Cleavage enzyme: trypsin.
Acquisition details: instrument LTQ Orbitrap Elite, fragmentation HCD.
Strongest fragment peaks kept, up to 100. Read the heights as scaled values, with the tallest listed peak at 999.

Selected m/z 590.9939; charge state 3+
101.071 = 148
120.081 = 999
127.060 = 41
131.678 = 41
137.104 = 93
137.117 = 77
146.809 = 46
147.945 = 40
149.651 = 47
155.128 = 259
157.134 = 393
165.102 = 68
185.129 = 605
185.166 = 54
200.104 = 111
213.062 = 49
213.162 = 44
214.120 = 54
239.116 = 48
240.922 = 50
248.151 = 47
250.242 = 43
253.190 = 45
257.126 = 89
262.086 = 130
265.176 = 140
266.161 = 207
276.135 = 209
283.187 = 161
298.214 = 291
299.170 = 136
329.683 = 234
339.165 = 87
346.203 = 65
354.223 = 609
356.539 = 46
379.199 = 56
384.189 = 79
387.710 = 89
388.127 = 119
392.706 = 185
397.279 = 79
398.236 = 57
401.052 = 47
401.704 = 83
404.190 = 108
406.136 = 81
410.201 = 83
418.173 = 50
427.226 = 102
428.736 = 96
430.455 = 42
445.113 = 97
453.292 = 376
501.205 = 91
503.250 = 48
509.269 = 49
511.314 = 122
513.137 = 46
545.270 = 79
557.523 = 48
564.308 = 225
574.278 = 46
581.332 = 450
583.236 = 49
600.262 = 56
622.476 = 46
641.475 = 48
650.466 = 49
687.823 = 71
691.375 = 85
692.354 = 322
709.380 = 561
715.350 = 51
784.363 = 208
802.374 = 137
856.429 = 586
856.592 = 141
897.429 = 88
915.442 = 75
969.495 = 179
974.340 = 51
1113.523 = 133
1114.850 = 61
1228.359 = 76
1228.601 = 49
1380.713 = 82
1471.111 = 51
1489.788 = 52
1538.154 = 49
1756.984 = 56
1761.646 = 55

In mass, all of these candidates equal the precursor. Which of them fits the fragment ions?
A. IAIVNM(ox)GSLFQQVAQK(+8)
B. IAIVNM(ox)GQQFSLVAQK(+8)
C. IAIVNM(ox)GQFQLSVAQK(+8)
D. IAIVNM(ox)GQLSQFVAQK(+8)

Choice A, IAIVNM(ox)GSLFQQVAQK(+8). Matched b and y ions by option: 12 for A, 9 for B, 9 for C and 9 for D.

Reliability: 0.99
Identified fragments:
101.071  immonium Q
120.081  immonium F
137.117  y1-H2O
155.128  y1
157.134  a2
185.129  b2
185.166  int(IV-CO)
200.104  int(AQ)
213.162  int(IV)
214.120  int(VN)
257.126  int(QQ)
262.086  int(NM(ox))
265.176  y2-H2O
266.161  y2-NH3
276.135  int(FQ)
283.187  y2
298.214  b3
299.170  int(QVA)
354.223  y3
397.279  b4
398.236  int(AIVN)
404.190  int(FQQ)
406.136  int(NM(ox)GS)
418.173  int(VNM(ox)G)
427.226  int(QQVA)
428.736  y7 2+
453.292  y4
511.314  b5
564.308  y5-NH3
581.332  y5
687.823  y12 2+
692.354  y6-NH3
709.380  y6